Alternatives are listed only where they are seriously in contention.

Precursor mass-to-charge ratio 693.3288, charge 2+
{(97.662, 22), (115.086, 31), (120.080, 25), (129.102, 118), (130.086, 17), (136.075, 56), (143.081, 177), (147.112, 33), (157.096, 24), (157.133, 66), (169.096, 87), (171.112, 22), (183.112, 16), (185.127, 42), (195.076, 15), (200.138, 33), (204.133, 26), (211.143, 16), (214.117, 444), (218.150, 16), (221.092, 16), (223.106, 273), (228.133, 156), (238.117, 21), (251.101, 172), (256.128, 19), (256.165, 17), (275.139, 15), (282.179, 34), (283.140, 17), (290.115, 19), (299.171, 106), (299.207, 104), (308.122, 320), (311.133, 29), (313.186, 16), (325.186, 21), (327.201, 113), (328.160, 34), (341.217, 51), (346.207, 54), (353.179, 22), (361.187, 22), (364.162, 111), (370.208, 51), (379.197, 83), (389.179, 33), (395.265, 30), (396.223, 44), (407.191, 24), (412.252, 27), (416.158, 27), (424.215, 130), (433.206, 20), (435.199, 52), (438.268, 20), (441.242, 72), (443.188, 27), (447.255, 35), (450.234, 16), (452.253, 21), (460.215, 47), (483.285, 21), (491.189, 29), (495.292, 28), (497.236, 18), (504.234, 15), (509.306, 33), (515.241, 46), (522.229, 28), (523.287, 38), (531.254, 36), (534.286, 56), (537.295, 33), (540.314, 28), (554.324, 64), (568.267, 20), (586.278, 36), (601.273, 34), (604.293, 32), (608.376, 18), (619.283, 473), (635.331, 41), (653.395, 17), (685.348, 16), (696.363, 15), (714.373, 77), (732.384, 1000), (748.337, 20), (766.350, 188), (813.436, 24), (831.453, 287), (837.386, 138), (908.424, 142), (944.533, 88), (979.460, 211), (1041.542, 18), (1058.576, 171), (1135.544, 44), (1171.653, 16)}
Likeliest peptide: SYGVAAAFPSAC[+57.0215]GK (0.99)
Calculated monoisotopic mass: 1384.6445 Da
Intensity explained: 42%
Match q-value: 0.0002
Observed mass: 1384.643 Da
Order not shown by the fragments: S1-Y2
Annotation: 147.112 (y1), 204.133 (y2), 364.162 (y3), 435.199 (y4), 522.229 (y5), 619.283 (y6), 766.350 (y7), 837.386 (y8), 908.424 (y9), 979.460 (y10), 1135.544 (y12), 251.101 (b2), 308.122 (b3), 407.191 (b4), 129.102 (y1-H2O), 130.086 (y1-NH3), 601.273 (y6-H2O), 748.337 (y7-H2O), 290.115 (b3-H2O), 389.179 (b4-H2O), 460.215 (b5-H2O), 531.254 (b6-H2O), 223.106 (a2), 379.197 (a4), 228.133 (internal-GVA), 238.117 (internal-PSA-H2O), 256.128 (internal-PSA), 299.171 (internal-GVAA), 313.186 (internal-VAAA), 361.187 (internal-AAAF), 416.158 (internal-PSAC[+57.0215]), 120.080 (imm F), 136.075 (imm Y)
Looks chimeric with: AAALNIVPTSTGAAK, charge 2, m/z 692.89; its peaks: 143.081 (b2), 214.117 (b3), 218.150 (y2), 327.201 (b4), 346.207 (y4), 441.242 (b5), 447.255 (y5), 534.286 (y6), 554.324 (b6), 635.331 (y7), 653.395 (b7), 732.384 (y8), 831.453 (y9), 944.533 (y10), 1058.576 (y11), 1171.653 (y12)

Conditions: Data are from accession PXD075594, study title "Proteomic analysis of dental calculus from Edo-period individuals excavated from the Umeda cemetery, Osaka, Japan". Palaeoproteomic analysis of dental calculus from premodern commoners buried in an urban cemetery, used to identify dietary proteins and assess the accessibility of food items. Calculus from each individual was extracted separately, and EDTA and pellet fractions were analysed by LC-MS/MS alongside bone collagen stable isotope analysis. Recorded for this sample: organism: Homo sapiens; material: dental calculus (archaeological). Protein digestion was performed with trypsin. Acquisition details: instrument Q Exactive Plus, fragmentation HCD.